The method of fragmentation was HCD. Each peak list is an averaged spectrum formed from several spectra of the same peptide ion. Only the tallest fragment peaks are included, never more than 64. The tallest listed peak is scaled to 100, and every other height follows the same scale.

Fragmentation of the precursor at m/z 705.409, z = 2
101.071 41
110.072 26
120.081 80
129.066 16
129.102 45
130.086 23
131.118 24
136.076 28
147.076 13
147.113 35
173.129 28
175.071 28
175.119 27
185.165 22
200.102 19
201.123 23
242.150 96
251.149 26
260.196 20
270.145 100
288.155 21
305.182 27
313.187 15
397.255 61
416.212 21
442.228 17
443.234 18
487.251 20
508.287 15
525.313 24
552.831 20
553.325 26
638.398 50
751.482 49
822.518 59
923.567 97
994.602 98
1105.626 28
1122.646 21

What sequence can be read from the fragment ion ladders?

The 2+ precursor ion, m/z 705.409, has neutral mass 1408.803 Da.

Series: y; read from: C-terminus; start: water plus a proton (19.018):
y1 147.113: +128.095 = K
y2 260.196: +113.083 = L/I
y3 397.255: +137.059 = H
y4 525.313: +128.058 = Q
y5 638.398: +113.085 = L/I
y6 751.482: +113.084 = L/I
y7 822.518: +71.036 = A
y8 923.567: +101.049 = T
y9 994.602: +71.035 = A
From the end of the y ladder to the whole peptide (MH+): 415.21 = unidentified residues

b-ion series, N-terminus onward, starting at 1.007 (a proton):
b2 175.071: +174.064 = a gap that could be A + C, or S + S
b3 288.155: +113.084 = L/I
b4 416.212: +128.057 = Q
b5 487.251: +71.039 = A

The steps fix [174.064]LQATALLQHLK, where a mass stands for residues that they leave open. L stands for leucine or isoleucine, which have the same mass.

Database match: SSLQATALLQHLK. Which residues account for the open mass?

174.064: SS, 174.064 by calculation
The whole peptide comes to 1408.804 Da, against 1408.803 measured.

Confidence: 99%
Interpreted peaks: b(3)-H2O 270.15 | y(9) 994.60 | y(8) 923.57 | int. LQ 242.15 | y(3) 397.26 | y(7) 822.52 | y(5) 638.40 | y(6) 751.48 | y(1)-H2O 129.10 | immonium Q 101.07 | y(1) 147.11 | y(10)-NH3 1105.63 | b(2) 175.07 | int. SL-CO 173.13 | immonium H 110.07 | int. HL 251.15 | y(10)-NH3^2+ 553.33 | y(4) 525.31 | y(1)-NH3 130.09 | int. SL 201.12 | b(3) 288.16 | b(4) 416.21 | b(5) 487.25 | y(2) 260.20 | y(10)-H2O^2+ 552.83 | int. QA 200.10 | y(4)-NH3 508.29 | int. LQA 313.19 | a(2) 147.08